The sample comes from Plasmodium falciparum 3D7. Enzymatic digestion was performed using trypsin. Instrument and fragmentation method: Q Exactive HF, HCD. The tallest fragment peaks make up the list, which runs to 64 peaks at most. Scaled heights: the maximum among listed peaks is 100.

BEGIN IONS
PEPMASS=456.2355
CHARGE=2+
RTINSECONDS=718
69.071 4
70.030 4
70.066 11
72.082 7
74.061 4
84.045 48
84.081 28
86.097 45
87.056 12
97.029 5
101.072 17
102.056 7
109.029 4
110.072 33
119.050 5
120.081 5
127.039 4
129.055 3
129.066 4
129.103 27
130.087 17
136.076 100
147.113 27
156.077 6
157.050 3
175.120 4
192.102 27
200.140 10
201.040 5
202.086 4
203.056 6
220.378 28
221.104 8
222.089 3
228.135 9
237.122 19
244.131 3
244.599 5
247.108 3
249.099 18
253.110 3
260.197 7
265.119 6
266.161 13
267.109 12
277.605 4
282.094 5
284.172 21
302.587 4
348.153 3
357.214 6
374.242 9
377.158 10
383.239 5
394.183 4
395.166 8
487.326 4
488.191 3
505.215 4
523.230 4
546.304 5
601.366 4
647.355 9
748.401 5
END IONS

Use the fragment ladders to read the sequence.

The precursor's neutral mass is 910.456 Da, given m/z 456.2355 and charge 2+.

y fragments, read from the C-terminus, starting with one water and one proton (19.018):
y1 147.113: +128.095 = K
y2 284.172: +137.059 = H
y3 383.239: +99.067 = V
y4 546.304: +163.065 = Y
y5 647.355: +101.051 = T
y6 748.401: +101.046 = T
Remaining mass between the last y ion and MH+: 163.06 = Y

Matched peptide: YTTYVHK. Calculated mass: 910.455 Da.

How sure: good
Could also be: YTC(+57.02)LNLK (speculative)
Explained peaks (first sequence): 147.113 = y1 | 284.172 = y2 | 383.239 = y3 | 546.304 = y4 | 647.355 = y5 | 748.401 = y6 | 265.119 = b2 | 129.103 = y1-H2O | 130.087 = y1-NH3 | 266.161 = y2-H2O | 247.108 = b2-H2O | 348.153 = b3-H2O | 237.122 = a2 | 72.082 = V immonium | 74.061 = T immonium | 84.081 = K-NH3 immonium | 110.072 = H immonium | 136.076 = Y immonium